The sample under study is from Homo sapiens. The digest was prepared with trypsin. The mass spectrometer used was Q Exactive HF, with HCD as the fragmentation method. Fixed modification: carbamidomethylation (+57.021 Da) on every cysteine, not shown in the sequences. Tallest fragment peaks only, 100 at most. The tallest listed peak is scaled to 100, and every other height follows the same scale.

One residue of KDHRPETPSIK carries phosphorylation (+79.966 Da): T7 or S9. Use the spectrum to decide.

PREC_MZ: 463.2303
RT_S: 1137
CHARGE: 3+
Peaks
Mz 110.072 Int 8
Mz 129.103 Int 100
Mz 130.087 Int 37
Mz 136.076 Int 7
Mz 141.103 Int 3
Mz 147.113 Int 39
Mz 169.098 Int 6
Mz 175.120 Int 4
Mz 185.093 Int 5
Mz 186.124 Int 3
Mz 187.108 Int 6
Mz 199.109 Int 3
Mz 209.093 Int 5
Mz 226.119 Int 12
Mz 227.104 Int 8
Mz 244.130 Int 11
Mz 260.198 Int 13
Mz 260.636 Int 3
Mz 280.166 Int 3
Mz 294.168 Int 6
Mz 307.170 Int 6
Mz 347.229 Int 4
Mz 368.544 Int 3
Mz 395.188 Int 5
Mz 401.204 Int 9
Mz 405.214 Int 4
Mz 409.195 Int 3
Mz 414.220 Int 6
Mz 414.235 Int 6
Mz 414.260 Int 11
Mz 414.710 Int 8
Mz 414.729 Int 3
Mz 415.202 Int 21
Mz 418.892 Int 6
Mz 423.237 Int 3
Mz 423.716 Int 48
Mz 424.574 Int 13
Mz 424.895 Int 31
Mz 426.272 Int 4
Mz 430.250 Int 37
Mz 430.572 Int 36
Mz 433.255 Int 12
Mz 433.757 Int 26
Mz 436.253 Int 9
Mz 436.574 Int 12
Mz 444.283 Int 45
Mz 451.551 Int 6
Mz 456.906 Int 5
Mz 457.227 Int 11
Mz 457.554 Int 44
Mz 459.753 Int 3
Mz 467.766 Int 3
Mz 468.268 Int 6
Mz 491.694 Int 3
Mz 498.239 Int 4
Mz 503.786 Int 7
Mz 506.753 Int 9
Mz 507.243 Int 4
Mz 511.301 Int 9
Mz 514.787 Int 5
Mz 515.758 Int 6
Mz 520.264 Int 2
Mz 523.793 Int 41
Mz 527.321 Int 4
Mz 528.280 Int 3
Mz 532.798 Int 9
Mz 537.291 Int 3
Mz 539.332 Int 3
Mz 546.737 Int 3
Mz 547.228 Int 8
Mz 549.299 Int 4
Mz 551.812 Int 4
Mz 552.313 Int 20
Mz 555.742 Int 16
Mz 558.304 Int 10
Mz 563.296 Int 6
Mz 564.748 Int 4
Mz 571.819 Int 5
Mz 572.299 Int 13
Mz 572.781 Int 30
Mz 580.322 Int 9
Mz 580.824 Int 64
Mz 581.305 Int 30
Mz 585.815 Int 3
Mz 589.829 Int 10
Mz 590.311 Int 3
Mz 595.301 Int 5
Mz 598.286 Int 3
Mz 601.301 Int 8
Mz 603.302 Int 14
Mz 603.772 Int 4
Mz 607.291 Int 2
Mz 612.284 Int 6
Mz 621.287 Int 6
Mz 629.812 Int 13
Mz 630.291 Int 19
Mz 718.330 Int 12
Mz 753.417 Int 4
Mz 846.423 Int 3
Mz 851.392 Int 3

The site is T7, and the peptide is written KDHRPET(ph)PSIK. Agreement with y3 at 347.229 and y4 at 444.283 is found for T7 but not for S9.

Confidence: 0.99
Peak identities: imm. H 110.072, y1-H2O 129.103, y1-NH3 130.087, y1 147.113, int PS 185.093, b2-H2O 226.119, b2-NH3 227.104, b2 244.130, y2 260.198, b4-NH3²⁺ 260.636, int HR 294.168, y3 347.229, int DHR 409.195, b7-H3PO4²⁺ 423.716, y4-H2O 426.272, parent-H3PO4³⁺ 430.572, y4 444.283, parent-H2O³⁺ 457.227, parent-NH3³⁺ 457.554, b9-H3PO4²⁺ 515.758, b4-NH3 520.264, y9-H3PO4²⁺ 523.793, y5-H3PO4 527.321, b4 537.291, b9-H2O²⁺ 555.742, b9²⁺ 564.748, b10-H3PO4²⁺ 572.299, y9²⁺ 572.781, y10-H3PO4²⁺ 581.305, y5-H2O 607.291, b10-H2O²⁺ 612.284, b10²⁺ 621.287, y10²⁺ 630.291, y7-H3PO4 753.417, b7-H3PO4 846.423, y7 851.392